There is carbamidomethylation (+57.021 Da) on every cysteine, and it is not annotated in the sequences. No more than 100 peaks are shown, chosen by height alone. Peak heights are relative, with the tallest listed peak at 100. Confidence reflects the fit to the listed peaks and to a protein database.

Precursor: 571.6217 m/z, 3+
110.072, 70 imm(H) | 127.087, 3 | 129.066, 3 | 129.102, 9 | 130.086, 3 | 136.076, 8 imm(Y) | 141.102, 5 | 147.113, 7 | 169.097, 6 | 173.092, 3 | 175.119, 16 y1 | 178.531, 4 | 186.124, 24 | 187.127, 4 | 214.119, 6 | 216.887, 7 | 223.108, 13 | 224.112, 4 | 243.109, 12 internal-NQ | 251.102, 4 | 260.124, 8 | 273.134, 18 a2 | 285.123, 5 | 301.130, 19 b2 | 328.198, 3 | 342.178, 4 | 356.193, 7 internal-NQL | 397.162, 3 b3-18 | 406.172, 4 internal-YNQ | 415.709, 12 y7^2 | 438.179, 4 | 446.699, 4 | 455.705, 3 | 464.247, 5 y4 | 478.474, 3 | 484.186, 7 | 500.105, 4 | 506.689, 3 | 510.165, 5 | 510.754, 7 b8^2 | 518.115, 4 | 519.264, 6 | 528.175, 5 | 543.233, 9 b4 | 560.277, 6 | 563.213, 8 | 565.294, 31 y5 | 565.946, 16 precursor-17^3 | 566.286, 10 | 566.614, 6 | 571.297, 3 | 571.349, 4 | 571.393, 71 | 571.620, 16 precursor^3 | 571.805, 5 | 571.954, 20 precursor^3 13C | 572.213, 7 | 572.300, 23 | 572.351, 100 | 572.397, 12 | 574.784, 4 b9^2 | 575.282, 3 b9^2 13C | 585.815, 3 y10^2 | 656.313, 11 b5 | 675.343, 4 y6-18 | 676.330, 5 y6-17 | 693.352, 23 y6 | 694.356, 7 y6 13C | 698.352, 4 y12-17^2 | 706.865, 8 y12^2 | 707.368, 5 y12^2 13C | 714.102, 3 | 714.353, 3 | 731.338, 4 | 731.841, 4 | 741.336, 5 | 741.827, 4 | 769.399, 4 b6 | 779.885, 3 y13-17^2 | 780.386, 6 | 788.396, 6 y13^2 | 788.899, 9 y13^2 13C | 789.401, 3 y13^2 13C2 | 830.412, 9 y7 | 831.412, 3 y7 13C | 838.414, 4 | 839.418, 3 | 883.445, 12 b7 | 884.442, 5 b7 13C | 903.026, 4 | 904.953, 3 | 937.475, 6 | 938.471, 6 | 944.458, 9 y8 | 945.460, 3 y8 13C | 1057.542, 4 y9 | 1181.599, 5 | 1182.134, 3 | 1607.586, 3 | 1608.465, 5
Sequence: HYNQLLNHQTSTTR (0.99)
Formula: C72H113N25O24
Monoisotopic mass: 1711.8390 Da
Intensity explained: 46%
Bonds covered: 10 of 13
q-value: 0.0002
Protein match: mRNA-capping enzyme subunit beta (A0A0F7SGJ7)
Location: 179-192
Observed mass: 1711.843 Da
Residues whose order the peaks leave open: N3-Q4, S11-T13

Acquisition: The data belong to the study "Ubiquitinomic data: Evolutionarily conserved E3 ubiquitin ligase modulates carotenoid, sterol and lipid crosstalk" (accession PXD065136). The sample under study is from Phaffia rhodozyma. Conditions of this sample: strain: CBS 6938; genotype: wild type; material: cells; time: 12 h culture; extract: K-ε-GG ubiquitin remnant peptide enrichment. Proteins were digested with trypsin. Fragment spectra were generated by HCD and measured on Q Exactive HF-X.